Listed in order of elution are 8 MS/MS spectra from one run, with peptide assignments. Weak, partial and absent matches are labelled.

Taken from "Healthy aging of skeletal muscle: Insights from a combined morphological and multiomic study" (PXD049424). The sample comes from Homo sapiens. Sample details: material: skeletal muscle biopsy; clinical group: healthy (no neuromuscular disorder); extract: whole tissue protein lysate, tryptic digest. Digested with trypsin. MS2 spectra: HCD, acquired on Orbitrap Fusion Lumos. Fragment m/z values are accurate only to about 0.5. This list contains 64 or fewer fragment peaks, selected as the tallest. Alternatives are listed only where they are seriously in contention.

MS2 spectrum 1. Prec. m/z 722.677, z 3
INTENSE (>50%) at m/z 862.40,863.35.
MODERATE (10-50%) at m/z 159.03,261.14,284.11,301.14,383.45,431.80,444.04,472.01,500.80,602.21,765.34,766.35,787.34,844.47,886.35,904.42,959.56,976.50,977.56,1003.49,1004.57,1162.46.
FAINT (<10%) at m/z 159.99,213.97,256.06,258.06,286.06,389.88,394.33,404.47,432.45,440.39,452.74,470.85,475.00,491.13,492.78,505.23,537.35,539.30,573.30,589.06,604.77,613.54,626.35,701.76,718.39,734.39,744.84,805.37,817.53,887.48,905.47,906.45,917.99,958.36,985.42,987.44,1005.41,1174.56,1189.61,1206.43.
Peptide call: VSKEEMTVVWNPPEYDGGK selected as M+1
Estimated confidence: highly likely, 90%
Elemental formula: C96H145N23O32S | Monoisotopic mass: 2164.0147 Da
Labelled peaks: imm. W (159.03) | y3 (261.14) | y7²⁺ (383.45) | y8²⁺ (431.80) | b8²⁺ (452.74) | y5 (539.30) | b5 (573.30) | y7 (765.34) | b7-H2O (787.34) | b7 (805.37) | y8-H2O (844.47) | y8 (862.40) | y8 M+1 (863.35) | b8-H2O or b15-H2O²⁺ (886.35) | b8 (904.42) | b8 M+1 (905.47) | y9-H2O (958.36) | y9 (976.50) | y9 M+1 (977.56) | b9 (1003.49) | b9 M+1 (1004.57) | y10 (1162.46) | b10 (1189.61)

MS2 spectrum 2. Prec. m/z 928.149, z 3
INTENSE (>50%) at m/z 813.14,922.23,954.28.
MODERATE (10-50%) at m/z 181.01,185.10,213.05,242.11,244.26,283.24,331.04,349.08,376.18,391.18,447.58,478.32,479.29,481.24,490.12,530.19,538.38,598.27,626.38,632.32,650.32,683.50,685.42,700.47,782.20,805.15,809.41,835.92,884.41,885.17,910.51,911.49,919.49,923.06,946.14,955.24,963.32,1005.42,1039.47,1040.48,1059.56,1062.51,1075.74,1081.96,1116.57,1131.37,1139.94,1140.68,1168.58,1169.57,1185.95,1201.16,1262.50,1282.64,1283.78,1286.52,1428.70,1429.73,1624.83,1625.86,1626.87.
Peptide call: VIYQGVNTPGQPVFLEGQQQSLHNK selected as M+1
Estimated confidence: more likely than not, 65%
Could also be: VIYQGVNTPGQPVFLEGQQQ(+0.98)SLHNK [less likely, 5%]; VIYQGVNTPGQPVFLEGQQ(+0.98)QSLHNK [less likely, 5%]; VIYQGVNTPGQPVFLEGQ(+0.98)QQSLHNK [less likely, 5%]
Labelled peaks (first sequence): a2 (185.10) | b2 (213.05) | b3 (376.18) | y5 (598.27) | a6 (632.32) | y14²⁺ (813.14) | y17²⁺ (954.28) | y9 (1039.47) | y9 M+1 (1040.48) | y21²⁺ (1139.94) | y10 (1168.58) | y10 M+1 (1169.57) | y12 (1428.70) | y12 M+1 (1429.73) | y14 (1624.83) | y14 M+1 (1625.86)

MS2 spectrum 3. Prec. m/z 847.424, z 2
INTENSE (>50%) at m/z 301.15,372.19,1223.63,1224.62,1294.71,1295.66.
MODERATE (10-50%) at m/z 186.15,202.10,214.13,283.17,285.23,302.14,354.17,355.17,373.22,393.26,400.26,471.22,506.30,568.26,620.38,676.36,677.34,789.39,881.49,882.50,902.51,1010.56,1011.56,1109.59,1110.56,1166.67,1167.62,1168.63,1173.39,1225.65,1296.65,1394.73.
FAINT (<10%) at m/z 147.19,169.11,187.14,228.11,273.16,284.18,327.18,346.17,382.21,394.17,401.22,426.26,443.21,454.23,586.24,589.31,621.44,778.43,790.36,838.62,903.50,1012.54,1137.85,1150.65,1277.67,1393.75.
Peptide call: VSNVAGGVECSANLFVK
Estimated confidence: highly likely, 90%
Labelled peaks: y1 (147.19) | b2-H2O (169.11) | b2 (187.14) | y2-H2O (228.11) | a3 (273.16) | b3-H2O (283.17) | b3 (301.15) | a4 (372.19) | b4-H2O (382.21) | y3 (393.26) | b4 (400.26) | b4 M+1 (401.22) | a5 (443.21) | b5-NH3 (454.23) | b5 (471.22) | y4 (506.30) | b7-NH3 (568.26) | y5 (620.38) | y7 (778.43) | parent-H2O²⁺ (838.62) | y8 (881.49) | y8 M+1 (882.50) | y9 (1010.56) | y9 M+1 (1011.56) | y10 (1109.59) | y10 M+1 (1110.56) | y11 (1166.67) | y11 M+1 (1167.62) | y12 (1223.63) | y12 M+1 (1224.62) | y13-NH3 (1277.67) | y13 (1294.71) | y14 (1393.75)

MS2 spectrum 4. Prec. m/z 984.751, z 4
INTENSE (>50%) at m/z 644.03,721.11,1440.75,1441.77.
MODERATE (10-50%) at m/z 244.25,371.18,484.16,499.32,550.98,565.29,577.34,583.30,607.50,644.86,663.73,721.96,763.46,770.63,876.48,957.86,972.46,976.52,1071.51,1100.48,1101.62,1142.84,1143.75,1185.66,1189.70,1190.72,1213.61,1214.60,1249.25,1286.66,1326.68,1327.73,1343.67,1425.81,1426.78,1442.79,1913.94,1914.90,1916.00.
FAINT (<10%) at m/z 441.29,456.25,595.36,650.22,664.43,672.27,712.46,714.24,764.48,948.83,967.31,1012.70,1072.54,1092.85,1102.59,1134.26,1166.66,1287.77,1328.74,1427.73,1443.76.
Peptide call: SRPSAPW(+31.99)TGQIIVTEEEPSEGIVPGPPTDLSVTEATR
Estimated confidence: more likely than not, 80%
Labelled peaks: b2 (244.25) | b5 (499.32) | b10²⁺ (550.98) | y5 (577.34) | y11²⁺ (595.36) | b11²⁺ (607.50) | y12²⁺ (644.03) | y13²⁺ (672.27) | y14²⁺ (721.11) | y7 (763.46) | y15²⁺ (770.63) | y8 (876.48) | b9 (972.46) | b10 (1100.48) | b10 M+1 (1101.62) | b21-NH3²⁺ (1134.26) | b21²⁺ (1142.84) | a11 (1185.66) | y11 (1189.70) | y11 M+1 (1190.72) | b11 (1213.61) | b11 M+1 (1214.60) | y12 (1286.66) | y12 M+1 (1287.77) | b12 (1326.68) | b12 M+1 (1327.73) | y13 (1343.67) | b13 (1425.81) | b13 M+1 (1426.78) | y14 (1440.75) | y14 M+1 (1441.77) | b17 (1913.94) | b17 M+1 (1914.90)

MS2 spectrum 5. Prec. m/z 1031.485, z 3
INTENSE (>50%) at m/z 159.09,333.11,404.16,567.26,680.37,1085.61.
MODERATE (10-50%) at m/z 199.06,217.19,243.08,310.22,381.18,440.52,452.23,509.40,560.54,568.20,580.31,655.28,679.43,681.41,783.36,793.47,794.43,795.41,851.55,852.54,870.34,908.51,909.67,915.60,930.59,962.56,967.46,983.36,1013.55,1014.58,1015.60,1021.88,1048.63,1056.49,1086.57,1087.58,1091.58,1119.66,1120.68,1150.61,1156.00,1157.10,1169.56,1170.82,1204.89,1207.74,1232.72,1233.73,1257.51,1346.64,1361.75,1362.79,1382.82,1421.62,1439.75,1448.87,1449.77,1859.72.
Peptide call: KPVIAAVN[+0.9840]GYAFGGGCELAMMCDIIYAGEK
Estimated confidence: highly likely, 90%
Labelled peaks: y3 (333.11) | y4 (404.16) | b5 (509.40) | y5 (567.26) | y5 M+1 (568.20) | b6 (580.31) | b7 (679.43) | y6 (680.37) | y6 M+1 (681.41) | y7 (793.47) | b8 (794.43) | b9 (851.55) | b9 M+1 (852.54) | y8 (908.51) | b20-NH3²⁺ or b20-H2O²⁺ (967.46) | b10 (1014.58) | b10 M+1 (1015.60) | b11 (1085.61) | b11 M+1 (1086.57) | b23²⁺ (1150.61) | y23²⁺ (1207.74) | b12 (1232.72) | b12 M+1 (1233.73) | y24²⁺ (1257.51) | b14 (1346.64) | y13-H2O (1439.75)

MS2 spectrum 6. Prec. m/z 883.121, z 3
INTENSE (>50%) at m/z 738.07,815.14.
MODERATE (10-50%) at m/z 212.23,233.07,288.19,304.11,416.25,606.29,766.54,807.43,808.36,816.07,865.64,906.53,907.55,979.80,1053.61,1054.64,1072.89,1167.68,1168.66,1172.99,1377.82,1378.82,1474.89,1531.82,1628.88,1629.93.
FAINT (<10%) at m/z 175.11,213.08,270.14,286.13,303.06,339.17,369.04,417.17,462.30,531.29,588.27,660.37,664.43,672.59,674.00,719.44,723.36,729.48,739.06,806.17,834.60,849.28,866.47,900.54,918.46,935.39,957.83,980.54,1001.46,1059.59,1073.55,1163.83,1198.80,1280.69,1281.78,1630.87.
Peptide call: APC[+31.9898]TVSVLDTPGPPINFVFEDIRK
Estimated confidence: about even, 40%
Labelled peaks: b3-H2O (286.13) | b3 (304.11) | y3 (416.25) | y3 M+1 (417.17) | y4 (531.29) | y5 (660.37) | y12²⁺ (738.07) | y13²⁺ (766.54) | y14-H2O²⁺ (806.17) | y6 (807.43) | y6 M+1 (808.36) | y14²⁺ (815.14) | y15²⁺ (865.64) | b9-H2O (900.54) | y7 (906.53) | y7 M+1 (907.55) | b9 (918.46) | y17²⁺ (979.80) | b10-H2O (1001.46) | y8 (1053.61) | y19²⁺ (1072.89) | y21-H2O²⁺ (1163.83) | y9 (1167.68) | y9 M+1 (1168.66) | b22²⁺ or y21²⁺ (1172.99) | y10 (1280.69) | y10 M+1 (1281.78) | y11 (1377.82) | y11 M+1 (1378.82) | y12 (1474.89) | y13 (1531.82) | y14 (1628.88) | y14 M+1 (1629.93)

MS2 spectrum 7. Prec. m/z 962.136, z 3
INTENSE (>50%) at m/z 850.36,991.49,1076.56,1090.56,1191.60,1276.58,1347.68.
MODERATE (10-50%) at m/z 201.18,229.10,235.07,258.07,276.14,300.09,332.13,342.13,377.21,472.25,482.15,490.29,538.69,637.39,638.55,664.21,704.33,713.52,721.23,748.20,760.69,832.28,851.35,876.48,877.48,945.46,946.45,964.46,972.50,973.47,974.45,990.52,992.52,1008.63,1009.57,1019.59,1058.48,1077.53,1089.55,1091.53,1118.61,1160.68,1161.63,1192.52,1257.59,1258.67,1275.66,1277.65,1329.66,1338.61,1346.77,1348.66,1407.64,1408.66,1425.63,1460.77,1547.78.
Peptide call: unknown

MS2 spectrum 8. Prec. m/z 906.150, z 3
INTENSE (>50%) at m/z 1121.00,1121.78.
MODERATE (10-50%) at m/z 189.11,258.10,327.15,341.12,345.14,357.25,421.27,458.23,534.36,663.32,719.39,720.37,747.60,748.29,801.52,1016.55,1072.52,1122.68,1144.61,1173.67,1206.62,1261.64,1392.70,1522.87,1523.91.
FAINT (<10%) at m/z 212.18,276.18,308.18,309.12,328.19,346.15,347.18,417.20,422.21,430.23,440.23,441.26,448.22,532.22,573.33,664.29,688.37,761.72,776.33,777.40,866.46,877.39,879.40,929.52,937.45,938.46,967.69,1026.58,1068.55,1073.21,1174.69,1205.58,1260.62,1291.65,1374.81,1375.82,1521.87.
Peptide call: TSSSIPPIILLQ(+0.98)FLHMAFPQFAEK
Estimated confidence: highly likely, 85%
Elemental formula: C129H198N28O34S | Monoisotopic mass: 2715.4346 Da
Labelled peaks: b2 (189.11) | b3-H2O or y2-H2O (258.10) | b4-H2O (345.14) | a5 (448.22) | b5-H2O (458.23) | b6 (573.33) | y6 (719.39) | b14-H2O²⁺ (747.60) | y7 (866.46) | y8 (937.45) | y16²⁺ (967.69) | y9 (1068.55) | y18²⁺ (1072.52) | y19²⁺ (1121.00) | y10 (1205.58)